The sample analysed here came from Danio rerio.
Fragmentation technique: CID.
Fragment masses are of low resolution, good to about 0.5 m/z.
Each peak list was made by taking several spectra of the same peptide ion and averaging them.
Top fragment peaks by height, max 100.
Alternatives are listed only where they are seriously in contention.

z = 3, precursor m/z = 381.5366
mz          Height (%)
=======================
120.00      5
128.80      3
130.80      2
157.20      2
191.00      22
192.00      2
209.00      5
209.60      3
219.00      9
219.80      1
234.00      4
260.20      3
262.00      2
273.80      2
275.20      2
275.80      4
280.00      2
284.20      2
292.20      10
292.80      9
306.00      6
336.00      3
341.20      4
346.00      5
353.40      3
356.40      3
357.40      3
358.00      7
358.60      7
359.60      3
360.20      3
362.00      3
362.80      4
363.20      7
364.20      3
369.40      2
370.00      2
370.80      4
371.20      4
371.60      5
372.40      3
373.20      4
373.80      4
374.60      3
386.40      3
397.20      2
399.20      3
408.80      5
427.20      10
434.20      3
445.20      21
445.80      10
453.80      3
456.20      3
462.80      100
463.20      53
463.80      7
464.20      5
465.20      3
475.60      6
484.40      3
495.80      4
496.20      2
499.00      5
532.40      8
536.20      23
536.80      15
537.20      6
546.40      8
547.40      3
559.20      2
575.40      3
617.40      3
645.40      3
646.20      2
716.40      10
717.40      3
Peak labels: {"275.20": "y3 +GAK", "532.40": "y6 +GEA", "645.40": "y7 +L", "716.40": "y8 +A", "462.80": "y10++ +AH", "536.20": "y11++ +F", "219.00": "b2 +AF", "191.00": "a2", "427.20": "b4 or y9++", "120.00": "imm F", "717.40": "y8 iso1"}
Peptide call: AFAHALGEAGAK 99%
PTMs: none